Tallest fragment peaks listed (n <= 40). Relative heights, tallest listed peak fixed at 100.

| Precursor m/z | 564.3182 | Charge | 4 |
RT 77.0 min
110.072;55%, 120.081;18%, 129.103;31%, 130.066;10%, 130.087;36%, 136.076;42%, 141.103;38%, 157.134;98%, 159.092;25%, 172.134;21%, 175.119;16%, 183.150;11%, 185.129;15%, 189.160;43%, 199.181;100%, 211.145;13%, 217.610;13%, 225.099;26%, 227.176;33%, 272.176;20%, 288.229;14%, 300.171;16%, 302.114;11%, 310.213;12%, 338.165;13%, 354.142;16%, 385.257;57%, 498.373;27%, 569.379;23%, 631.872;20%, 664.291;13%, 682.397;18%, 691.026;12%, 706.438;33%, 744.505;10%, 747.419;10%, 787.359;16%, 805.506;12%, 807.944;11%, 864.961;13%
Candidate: LIIWDSYTTNK[+114.0429]VHAIPLR
Match confidence: 90%
Close rivals: none
Modifications: a diglycine remnant of ubiquitin on K11
Molecular formula: C104H164N28O28
Monoisotopic mass: 2253.2270 Da
Share of listed intensity explained: 62%
Neutral mass: 2253.244 Da
Residues whose order the peaks leave open: I3-W4, D5-Y7, T9-K11, A14-I15, P16-L17
Fragment ions: 110.072 -> immonium H, 136.076 -> immonium Y, 157.134 -> int AI-CO, 159.092 -> immonium W, 175.119 -> y1+, 183.150 -> int IP-CO, 185.129 -> int AI, 199.181 -> a2+, 211.145 -> int IP, 227.176 -> b2+, 272.176 -> int IW-CO, 300.171 -> int IW, 302.114 -> int WD, 385.257 -> y3+, 569.379 -> y5+, 631.872 -> y10++, 682.397 -> y11++, 706.438 -> y6+, 805.506 -> y7+, 864.961 -> y14++

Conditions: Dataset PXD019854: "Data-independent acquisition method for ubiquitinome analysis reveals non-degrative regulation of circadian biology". Organism of origin: Homo sapiens. Recorded for this sample: strain: U2OS; material: cells; treatment: MG132 (proteasome inhibitor); dose: 10 µM; time: 4 h; medium: DMEM with 10% fetal bovine serum; extract: diGly (K-ε-GG) antibody enrichment; fraction: pool P1. The digest was prepared with trypsin. Instrument: Q Exactive, HCD.